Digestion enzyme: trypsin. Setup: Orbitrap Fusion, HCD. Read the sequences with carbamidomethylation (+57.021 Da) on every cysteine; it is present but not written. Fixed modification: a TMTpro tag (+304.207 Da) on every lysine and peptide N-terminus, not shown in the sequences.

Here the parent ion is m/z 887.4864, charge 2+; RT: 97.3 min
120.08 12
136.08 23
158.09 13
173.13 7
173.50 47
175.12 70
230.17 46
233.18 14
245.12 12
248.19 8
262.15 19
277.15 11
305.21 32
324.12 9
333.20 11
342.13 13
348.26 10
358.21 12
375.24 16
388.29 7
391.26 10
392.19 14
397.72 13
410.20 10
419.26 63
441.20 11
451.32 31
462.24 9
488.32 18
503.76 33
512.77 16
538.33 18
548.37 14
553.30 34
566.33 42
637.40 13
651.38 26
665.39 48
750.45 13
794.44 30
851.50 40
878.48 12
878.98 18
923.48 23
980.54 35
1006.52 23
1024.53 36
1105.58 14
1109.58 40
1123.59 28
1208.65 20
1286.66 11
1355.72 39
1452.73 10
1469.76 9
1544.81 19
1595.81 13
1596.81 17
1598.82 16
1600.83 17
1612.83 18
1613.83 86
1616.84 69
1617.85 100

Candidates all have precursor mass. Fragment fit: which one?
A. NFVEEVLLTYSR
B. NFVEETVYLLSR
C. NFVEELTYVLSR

Option B.

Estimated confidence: 99%
Marked peaks: 120.08 immonium F, 136.08 immonium Y, 158.09 y1-NH3+, 175.12 y1+, 245.12 y2-NH3+, 262.15 y2+, 277.15 YL internal, 305.21 whole tag, 358.21 y3-NH3+, 375.24 y3+, 391.26 a1+, 419.26 b1+, 488.32 y4+, 538.33 a2+, 566.33 b2+, 637.40 a3+, 651.38 y5+, 665.39 b3+, 750.45 y6+, 794.44 b4+, 851.50 y7+, 878.48 parent-H2O++, 878.98 parent-NH3++, 923.48 b5+, 980.54 y8+, 1006.52 b6-H2O+, 1024.53 b6+, 1105.58 b7-H2O+, 1109.58 y9+, 1123.59 b7+, 1208.65 y10+, 1286.66 b8+, 1355.72 y11+